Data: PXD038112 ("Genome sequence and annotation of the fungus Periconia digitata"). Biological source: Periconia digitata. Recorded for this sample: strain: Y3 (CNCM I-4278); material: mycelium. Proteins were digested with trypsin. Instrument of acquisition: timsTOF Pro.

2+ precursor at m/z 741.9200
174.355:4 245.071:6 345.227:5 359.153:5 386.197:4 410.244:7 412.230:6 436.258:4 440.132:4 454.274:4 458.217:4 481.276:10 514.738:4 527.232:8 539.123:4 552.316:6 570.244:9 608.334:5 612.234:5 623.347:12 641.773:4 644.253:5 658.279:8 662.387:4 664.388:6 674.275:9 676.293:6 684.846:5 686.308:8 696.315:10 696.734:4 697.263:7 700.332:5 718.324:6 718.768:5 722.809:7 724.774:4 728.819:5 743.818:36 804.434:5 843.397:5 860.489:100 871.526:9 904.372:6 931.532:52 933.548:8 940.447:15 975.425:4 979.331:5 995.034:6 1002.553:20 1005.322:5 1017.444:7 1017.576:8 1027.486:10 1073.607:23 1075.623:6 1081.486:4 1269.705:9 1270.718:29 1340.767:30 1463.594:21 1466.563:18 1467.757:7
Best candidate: AAAPVAAAPTPVPPPR
Confidence in the match: 0.80
Other possibilities: n/a
Matched peaks: {"662.387": "y6", "860.489": "y8", "931.532": "y9", "1073.607": "y11", "1340.767": "y14", "410.244": "b5", "481.276": "b6", "552.316": "b7", "623.347": "b8", "1017.576": "b12"}